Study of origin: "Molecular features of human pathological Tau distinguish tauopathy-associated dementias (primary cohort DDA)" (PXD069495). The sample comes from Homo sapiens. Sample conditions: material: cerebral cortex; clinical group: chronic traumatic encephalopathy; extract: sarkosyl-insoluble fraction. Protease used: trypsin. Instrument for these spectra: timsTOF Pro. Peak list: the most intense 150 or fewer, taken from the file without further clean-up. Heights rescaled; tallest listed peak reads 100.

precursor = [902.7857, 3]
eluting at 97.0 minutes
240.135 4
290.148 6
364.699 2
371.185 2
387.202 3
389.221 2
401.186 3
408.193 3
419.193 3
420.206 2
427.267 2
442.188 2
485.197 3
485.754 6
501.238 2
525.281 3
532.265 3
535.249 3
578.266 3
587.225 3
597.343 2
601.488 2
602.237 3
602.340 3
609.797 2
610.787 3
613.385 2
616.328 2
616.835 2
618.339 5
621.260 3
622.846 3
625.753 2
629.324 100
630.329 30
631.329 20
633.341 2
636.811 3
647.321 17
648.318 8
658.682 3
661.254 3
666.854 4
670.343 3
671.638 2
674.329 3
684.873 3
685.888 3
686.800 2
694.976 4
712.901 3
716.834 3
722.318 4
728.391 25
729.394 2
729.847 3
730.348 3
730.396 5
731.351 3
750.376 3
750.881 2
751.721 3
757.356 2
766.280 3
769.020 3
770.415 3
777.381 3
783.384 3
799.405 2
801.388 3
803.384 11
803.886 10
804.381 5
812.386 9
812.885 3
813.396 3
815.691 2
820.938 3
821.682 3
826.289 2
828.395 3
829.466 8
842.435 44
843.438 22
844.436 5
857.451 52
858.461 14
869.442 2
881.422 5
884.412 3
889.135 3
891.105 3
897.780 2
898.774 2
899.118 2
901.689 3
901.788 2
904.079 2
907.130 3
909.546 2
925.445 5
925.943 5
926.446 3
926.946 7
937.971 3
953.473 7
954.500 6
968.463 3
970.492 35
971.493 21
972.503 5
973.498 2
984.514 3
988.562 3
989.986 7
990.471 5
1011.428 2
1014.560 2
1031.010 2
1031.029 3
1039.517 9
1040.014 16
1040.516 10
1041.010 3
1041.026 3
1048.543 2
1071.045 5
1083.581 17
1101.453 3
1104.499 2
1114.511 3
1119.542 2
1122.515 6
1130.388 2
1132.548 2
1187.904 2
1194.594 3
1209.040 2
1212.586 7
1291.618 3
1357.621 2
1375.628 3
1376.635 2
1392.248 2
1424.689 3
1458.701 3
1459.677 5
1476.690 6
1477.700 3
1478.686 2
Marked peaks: none
Suggested sequence: none found
Precursor neutral mass: 2705.335 Da